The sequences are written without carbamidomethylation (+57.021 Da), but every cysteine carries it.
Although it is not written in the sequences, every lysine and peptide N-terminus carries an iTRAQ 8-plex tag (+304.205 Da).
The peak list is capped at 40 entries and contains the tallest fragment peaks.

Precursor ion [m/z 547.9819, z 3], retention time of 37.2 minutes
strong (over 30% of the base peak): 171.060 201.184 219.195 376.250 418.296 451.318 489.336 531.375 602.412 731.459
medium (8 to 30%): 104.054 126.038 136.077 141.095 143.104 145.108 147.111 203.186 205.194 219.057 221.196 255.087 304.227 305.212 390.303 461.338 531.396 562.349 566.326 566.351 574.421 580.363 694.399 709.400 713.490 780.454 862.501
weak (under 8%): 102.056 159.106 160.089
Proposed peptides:
- ALLEMAEEK (almost certain)
Elemental formula: C58[13C]14H124N16[15N]2O22S; Explained intensity: 48%; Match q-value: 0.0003; Protein match: Alpha-taxilin (Txlna, Q6PAM1); Location: 442-450; Neutral mass: 1640.924 Da; Order not shown by the fragments: none
Fragment assignments: imm. E 102.056 | imm. M 104.054 | tag ion 305.212 | b1 376.250 | y1 451.318 | a2 461.338 | b2 489.336 | y2-H2O 562.349 | a3 574.421 | y2 580.363 | b3 602.412 | y3 709.400 | b4 731.459 | y4 780.454 | b5 862.501

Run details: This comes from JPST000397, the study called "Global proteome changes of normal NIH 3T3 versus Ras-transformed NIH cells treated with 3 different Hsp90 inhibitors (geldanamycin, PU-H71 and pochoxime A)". Species: Mus musculus. Experimental condition: material: cultured fibroblast cells; time: 24 h treatment; medium: DMEM with 10% fetal bovine serum; mixed in run: normal NIH-3T3 and Ras-transformed NIH-3T3 cells treated with vehicle (DMSO), geldanamycin, PU-H71 or pochoxime A. The peptides come from proteins digested with trypsin. MS/MS acquired on TripleTOF 5600.